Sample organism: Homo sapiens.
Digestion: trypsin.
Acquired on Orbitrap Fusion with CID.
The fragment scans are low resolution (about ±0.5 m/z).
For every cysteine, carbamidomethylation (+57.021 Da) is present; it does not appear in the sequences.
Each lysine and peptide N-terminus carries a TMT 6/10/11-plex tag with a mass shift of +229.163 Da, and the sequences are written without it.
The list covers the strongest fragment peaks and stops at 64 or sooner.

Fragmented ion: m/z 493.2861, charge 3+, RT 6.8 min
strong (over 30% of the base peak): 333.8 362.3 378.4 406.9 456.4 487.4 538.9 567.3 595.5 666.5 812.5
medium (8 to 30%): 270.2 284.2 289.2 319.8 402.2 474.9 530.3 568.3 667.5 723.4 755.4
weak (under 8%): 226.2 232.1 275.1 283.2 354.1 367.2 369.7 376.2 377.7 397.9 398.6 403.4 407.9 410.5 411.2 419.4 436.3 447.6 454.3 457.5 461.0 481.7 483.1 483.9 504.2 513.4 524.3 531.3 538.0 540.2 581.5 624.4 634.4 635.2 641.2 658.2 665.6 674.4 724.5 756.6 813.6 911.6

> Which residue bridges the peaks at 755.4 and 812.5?
Observed 57.1, residue mass 57.0, matched to glycine (G).

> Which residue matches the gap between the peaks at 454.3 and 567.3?
The gap amounts to 113.0; the matching residue is leucine or isoleucine (L/I) at residue mass 113.1.

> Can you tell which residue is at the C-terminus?
Arginine, R.

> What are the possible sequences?
HSLVGPQQLGGR
Assignment confidence: 99%

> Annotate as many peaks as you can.
y2 (232.1); y3 (289.2); y4 (402.2); y5 (530.3); y7 (755.4); y7^2 (378.4); y8 (812.5); y8^2 (406.9); y9 (911.6); y9^2 (456.4); b1 (367.2); b2 (454.3); b3 (567.3); b3^2 (284.2); b4 (666.5); b4^2 (333.8); b5 (723.4); b5^2 (362.3); b7^2 (474.9); b8^2 (538.9); b9^2 (595.5); b2-18 (436.3); prec-18^3 (487.4); y4+i (403.4); y5+i (531.3); b3+i (568.3); b4+i (667.5); b5+i (724.5); y7+i (756.6); y8+i (813.6)

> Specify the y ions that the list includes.
y2, y3, y4, y5, y7, y8 and y9.

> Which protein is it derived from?
SH3KBP1-binding protein 1 (SHKBP1, Q8TBC3), residues 143 to 154.

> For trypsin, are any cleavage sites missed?
Zero missed sites.

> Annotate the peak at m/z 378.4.
The identity of the m/z 378.4 peak is y7^2: the last 7 residues (PQQLGGR), charge 2+.